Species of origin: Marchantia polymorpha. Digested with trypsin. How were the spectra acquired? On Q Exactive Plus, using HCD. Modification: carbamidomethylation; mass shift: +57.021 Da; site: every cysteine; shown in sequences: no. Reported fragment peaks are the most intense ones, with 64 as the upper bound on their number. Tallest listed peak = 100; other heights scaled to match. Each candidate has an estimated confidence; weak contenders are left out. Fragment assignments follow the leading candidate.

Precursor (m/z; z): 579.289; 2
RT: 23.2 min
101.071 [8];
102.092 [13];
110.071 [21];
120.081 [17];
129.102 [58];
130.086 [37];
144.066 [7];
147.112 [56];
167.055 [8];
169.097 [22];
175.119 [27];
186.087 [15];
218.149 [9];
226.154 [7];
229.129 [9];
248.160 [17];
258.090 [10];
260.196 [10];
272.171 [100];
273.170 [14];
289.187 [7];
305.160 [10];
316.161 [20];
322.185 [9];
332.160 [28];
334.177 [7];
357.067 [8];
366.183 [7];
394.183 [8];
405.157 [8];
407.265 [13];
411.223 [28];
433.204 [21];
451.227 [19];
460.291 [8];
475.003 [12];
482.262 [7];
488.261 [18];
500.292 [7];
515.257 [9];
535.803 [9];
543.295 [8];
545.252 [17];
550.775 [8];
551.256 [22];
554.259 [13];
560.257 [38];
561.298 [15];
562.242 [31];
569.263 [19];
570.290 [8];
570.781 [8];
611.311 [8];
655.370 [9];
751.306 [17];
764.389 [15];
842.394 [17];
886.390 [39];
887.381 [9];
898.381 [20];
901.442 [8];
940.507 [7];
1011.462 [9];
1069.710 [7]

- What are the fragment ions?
  147.112 = y1; 260.196 = y2; 407.265 = y3; 764.389 = y6; 901.442 = y7; 451.227 = y7++; 515.257 = y9++; 550.775 = y10++; 186.087 = b3; 394.183 = b5; 751.306 = b8; 898.381 = b9; 1011.462 = b10; 129.102 = y1-H2O; 130.086 = y1-NH3; 101.071 = a2; 570.781 = prec-NH3++; 110.071 = immonium H; 120.081 = immonium F

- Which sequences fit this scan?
  GAGAHNQDFIK [0.99]

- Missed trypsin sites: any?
  None were missed.

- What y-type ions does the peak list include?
  y1, y2, y3, y6, y7, y9 and y10.

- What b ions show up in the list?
  b3, b5, b8, b9 and b10.

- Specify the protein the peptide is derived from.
  Cytochrome P450 (MARPO_2351s0001, A0A2R6VXN6), residues 39 to 49 (shared; other genes: 2).